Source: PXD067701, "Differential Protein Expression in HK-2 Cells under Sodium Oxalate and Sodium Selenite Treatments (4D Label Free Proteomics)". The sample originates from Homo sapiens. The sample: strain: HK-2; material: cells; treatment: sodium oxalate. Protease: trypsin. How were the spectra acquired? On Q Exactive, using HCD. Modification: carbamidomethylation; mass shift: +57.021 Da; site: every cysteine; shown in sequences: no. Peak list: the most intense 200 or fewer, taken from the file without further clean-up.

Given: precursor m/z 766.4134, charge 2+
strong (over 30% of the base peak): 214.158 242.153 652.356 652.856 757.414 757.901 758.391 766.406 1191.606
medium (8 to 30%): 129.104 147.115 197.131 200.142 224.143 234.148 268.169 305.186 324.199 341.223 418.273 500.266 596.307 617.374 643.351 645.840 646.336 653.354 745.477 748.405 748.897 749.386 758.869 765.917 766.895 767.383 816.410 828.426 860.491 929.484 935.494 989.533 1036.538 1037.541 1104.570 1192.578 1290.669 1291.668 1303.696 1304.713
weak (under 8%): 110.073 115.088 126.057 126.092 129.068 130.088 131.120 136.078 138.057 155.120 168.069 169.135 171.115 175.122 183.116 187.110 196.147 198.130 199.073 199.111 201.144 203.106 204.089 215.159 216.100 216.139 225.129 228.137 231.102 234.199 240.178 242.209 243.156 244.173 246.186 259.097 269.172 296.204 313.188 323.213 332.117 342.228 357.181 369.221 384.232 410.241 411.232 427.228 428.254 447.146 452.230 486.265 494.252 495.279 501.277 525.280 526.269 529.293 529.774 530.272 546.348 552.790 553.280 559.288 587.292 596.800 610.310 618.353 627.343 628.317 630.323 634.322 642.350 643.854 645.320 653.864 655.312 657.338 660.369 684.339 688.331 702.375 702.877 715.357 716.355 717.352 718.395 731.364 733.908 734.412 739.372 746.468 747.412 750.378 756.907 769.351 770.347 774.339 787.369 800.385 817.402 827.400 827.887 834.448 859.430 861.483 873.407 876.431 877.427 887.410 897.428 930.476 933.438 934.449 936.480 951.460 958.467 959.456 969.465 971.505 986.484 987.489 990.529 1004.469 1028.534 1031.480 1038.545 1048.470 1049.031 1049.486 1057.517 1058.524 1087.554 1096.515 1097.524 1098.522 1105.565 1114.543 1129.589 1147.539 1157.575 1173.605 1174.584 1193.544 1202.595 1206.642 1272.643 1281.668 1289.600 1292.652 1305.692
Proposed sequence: QLVSDEDKAQLASK 0.99
Modifications: none; Elemental formula: C64H110N18O25; Calculated mass: 1530.7890 Da; Intensity explained: 46%; Bond coverage: 13 of 13; Species: Homo sapiens; Precursor neutral mass: 1530.812 Da
Peak labels:
129.104,y1-18
130.088,y1-17
147.115,y1
187.110,internal VS
200.142,internal KA
201.144,internal KA isotope
214.158,a2
215.159,a2 isotope
216.139,y2-18
224.143,b2-18
225.129,b2-17
234.148,y2
242.153,b2
243.156,b2 isotope
305.186,y3
323.213,b3-18
324.199,b3-17
341.223,b3
342.228,b3 isotope
384.232,internal AQLA
410.241,b4-18
411.232,b4-17
418.273,y4
428.254,b4
486.265,y9-18^2
495.279,y9^2
525.280,b5-18
552.790,y10^2
587.292,y11-18^2
596.307,y11^2
617.374,y6
645.840,y12^2
646.336,y12^2 isotope
655.312,b6-17
702.375,y13^2
702.877,y13^2 isotope
745.477,y7
757.414,parent-18^2
757.901,parent-17^2
769.351,b7-18
787.369,b7
860.491,y8
897.428,b8-18
969.465,b9-17
986.484,b9
987.489,b9 isotope
989.533,y9
990.529,y9 isotope
1087.554,y10-17
1097.524,b10-17
1098.522,b10-17 isotope
1104.570,y10
1105.565,y10 isotope
1114.543,b10
1173.605,y11-18
1174.584,y11-17
1191.606,y11
1272.643,y12-18
1281.668,b12-17
1290.669,y12
1291.668,y12 isotope